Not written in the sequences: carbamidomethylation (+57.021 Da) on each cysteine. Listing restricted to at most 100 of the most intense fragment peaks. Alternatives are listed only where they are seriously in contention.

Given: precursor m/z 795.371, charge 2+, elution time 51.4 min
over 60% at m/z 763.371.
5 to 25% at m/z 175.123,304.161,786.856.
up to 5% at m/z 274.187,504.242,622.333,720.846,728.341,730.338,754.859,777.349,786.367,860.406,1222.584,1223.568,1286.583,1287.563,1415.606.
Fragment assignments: y2 = 304.161, y4 = 504.242, y6 = 730.338, b7 = 860.406, b11 = 1286.583, b11-CH4SO = 1222.584, precursor-CH4SO++ = 763.371, precursor-H2O++ = 786.367, precursor-NH3++ = 786.856
Potential peptides: {"NLM[+15.9949]QNSRPEAEER": "90%"}
Formula: C62H104N22O25S | Matched intensity: 84% | Neutral mass: 1588.727 Da

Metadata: Recorded for this sample: organism: Synechococcus; treatment: cyanophage infection. Digestion: trypsin. Instrument = Q Exactive; fragmentation = HCD.